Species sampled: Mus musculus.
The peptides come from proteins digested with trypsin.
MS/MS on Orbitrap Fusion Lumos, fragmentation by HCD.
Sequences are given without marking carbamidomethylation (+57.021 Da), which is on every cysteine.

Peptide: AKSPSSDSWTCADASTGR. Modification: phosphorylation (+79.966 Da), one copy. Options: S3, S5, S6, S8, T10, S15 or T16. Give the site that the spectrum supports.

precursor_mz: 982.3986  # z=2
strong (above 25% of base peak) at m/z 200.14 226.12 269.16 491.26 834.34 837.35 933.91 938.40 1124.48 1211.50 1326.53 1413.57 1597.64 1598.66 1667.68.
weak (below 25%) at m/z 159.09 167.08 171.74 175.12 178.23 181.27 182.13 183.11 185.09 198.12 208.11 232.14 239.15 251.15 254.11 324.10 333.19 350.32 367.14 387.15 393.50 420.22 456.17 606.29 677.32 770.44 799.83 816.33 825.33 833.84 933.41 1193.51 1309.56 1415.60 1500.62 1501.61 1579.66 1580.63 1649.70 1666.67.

AKS[+79.9663]PSSDSWTCADASTGR, modified at S3. What is seen for b3 at 367.14, y14 at 1500.62 and y15 at 1597.64 fits S3 and does not fit S5. Evidence: y13 at 1413.57, y14 at 1500.62 and y15 at 1597.64. Fits S3. Does not fit S6. Looking at y11 at 1211.50, y13 at 1413.57 and y15 at 1597.64, the match is with S3, not with S8.

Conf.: 99%
Peaks accounted for:
  491.26 y5
  938.40 y9
  200.14 b2
  1598.66 y15 13C
  1211.50 y11
  1597.64 y15
  837.35 y8
  1124.48 y10
  269.16 b3-H3PO4
  1667.68 y16-H3PO4 13C
  834.34 y16-H3PO4++ 13C
  1413.57 y13
  933.91 prec-H3PO4++ 13C
  1326.53 y12
  1666.67 y16-H3PO4
  420.22 y4
  933.41 prec-H3PO4++
  606.29 y6
  833.84 y16-H3PO4++
  677.32 y7
  182.13 b2-H2O
  387.15 internal PSSD
  1580.63 y15-NH3
  1500.62 y14
  367.14 b3
  175.12 y1
  232.14 y2
  1579.66 y15-H2O
  183.11 b2-NH3
  333.19 y3
  1193.51 y11-H2O
  159.09 W immonium
  185.09 internal PS
  167.08 internal PS-H2O